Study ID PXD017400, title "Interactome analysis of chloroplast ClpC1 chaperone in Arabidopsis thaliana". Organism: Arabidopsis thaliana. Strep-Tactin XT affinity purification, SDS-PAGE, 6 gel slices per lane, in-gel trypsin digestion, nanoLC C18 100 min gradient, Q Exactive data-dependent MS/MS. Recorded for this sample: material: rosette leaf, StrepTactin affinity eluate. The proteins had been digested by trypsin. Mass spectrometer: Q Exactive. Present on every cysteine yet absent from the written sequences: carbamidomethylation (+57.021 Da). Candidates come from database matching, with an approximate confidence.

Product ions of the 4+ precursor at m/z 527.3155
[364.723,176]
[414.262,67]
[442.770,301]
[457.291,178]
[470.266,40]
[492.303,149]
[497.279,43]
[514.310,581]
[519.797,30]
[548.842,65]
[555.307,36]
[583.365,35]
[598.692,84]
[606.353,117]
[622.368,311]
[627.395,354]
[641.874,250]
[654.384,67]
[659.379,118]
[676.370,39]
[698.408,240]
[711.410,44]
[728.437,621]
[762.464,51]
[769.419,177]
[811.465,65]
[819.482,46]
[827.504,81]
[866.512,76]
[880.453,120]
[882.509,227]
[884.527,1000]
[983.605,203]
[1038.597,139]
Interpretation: LQAGVNKLADLVGVTLGPKGR - 0.99
Molecular formula: C93H164N28O27
Precursor mass error: +0.4 ppm
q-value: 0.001
Precursor neutral mass: 2105.233 Da
Residues whose order the peaks leave open: L1-Q2, G4-V5, P18-R21
Assignments: 457.291: y4; 514.310: y5; 627.395: y6; 728.437: y7; 364.723: y7^2; 827.504: y8; 414.262: y8^2; 884.527: y9; 442.770: y9^2; 983.605: y10; 492.303: y10^2; 548.842: y11^2; 606.353: y12^2; 641.874: y13^2; 698.408: y14^2; 762.464: y15^2; 819.482: y16^2; 598.692: y18^3; 622.368: y19^3; 711.410: b7; 497.279: y5-NH3; 866.512: y9-H2O